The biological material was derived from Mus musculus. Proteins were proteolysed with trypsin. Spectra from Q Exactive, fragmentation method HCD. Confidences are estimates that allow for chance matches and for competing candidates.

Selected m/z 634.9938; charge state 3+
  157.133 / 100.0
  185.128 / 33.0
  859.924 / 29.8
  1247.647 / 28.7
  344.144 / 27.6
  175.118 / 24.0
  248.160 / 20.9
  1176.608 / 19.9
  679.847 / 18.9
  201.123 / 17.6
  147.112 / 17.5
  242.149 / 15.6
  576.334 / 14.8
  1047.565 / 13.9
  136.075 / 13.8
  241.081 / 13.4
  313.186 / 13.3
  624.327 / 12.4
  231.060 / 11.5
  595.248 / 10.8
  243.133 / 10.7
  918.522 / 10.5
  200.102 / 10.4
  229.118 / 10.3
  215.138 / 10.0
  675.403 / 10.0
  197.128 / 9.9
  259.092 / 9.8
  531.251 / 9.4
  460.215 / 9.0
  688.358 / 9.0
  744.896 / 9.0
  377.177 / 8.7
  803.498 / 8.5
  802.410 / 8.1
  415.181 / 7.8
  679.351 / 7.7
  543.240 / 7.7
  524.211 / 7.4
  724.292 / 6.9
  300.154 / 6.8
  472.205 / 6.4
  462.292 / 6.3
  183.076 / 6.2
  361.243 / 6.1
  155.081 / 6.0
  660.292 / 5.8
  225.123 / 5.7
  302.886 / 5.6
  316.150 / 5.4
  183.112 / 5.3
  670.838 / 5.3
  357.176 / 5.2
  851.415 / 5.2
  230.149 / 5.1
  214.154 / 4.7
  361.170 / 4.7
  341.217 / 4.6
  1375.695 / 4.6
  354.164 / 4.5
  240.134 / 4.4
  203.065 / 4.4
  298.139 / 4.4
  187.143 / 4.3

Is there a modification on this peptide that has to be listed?
No reportable modification.

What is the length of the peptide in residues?
Length: 17 residues.

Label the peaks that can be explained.
y1 at 147.112; a2 at 157.133; b2 at 185.128; internal TL-CO at 187.143; internal TL-H2O at 197.128; internal QA at 200.102; internal LD-CO at 201.123; internal DD-CO at 203.065; internal LQ-CO at 214.154; internal TL at 215.138; internal LD at 229.118; y2-H2O at 230.149; internal DD at 231.060; internal EE-H2O at 241.081; internal LQ at 242.149; y2 at 248.160; internal EE at 259.092; b3 at 300.154; internal LQA at 313.186; internal LDD at 344.144; internal DLQ at 357.176; y3 at 361.243; b4 at 415.181; y4 at 462.292; internal DDLQ at 472.205; y5 at 576.334; y11++ at 624.327; y6 at 675.403; y12-H2O++ at 679.351; y12-NH3++ at 679.847; y12++ at 688.358; y13++ at 744.896; y14++ at 802.410; y7 at 803.498; y15-NH3++ at 851.415; y15++ at 859.924; y8 at 918.522; y9 at 1047.565; y10 at 1176.608; y11 at 1247.647; y12 at 1375.695

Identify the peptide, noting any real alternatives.
#1 ALDDLQAEEDKVNTLTK (almost certain)

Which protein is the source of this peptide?
Myosin-6 (Myh6, Q02566), residues 1008 to 1024 (shared; other genes: 1).